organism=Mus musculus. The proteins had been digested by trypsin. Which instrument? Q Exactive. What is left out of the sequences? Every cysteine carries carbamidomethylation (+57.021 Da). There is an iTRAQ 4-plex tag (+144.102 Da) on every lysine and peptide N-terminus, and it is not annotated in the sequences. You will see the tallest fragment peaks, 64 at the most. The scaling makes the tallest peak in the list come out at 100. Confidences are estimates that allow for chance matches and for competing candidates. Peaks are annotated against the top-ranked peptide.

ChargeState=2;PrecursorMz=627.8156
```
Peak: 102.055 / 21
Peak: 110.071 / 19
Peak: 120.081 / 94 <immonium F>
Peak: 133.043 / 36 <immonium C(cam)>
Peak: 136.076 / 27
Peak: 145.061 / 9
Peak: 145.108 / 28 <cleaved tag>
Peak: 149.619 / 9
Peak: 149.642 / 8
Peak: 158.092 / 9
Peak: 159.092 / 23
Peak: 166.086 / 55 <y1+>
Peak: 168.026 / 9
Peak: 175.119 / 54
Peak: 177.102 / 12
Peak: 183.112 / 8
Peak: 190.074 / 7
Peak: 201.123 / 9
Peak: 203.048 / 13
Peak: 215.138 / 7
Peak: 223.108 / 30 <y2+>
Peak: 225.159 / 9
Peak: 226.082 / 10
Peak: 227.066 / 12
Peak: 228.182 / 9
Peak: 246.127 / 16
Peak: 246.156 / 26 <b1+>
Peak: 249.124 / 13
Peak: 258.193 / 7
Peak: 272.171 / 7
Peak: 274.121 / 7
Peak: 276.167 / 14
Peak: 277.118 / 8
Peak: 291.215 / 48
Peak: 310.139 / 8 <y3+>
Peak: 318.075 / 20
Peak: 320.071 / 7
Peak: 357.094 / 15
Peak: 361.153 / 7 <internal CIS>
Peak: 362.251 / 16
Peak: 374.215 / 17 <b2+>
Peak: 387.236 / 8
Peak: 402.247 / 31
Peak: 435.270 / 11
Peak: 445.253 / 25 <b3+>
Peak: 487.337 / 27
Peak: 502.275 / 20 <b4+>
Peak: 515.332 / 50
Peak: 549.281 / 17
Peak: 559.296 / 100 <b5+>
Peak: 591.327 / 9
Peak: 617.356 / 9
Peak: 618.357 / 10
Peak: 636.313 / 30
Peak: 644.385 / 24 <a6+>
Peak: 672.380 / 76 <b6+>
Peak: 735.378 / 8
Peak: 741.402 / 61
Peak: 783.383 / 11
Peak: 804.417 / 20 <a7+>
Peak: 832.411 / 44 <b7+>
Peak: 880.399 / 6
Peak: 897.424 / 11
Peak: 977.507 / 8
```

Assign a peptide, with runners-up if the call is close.
TQAGGLCISGF
Posterior probability: 99%

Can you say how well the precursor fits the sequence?
The error is -2.4 ppm, given a calculated m/z of 627.8171.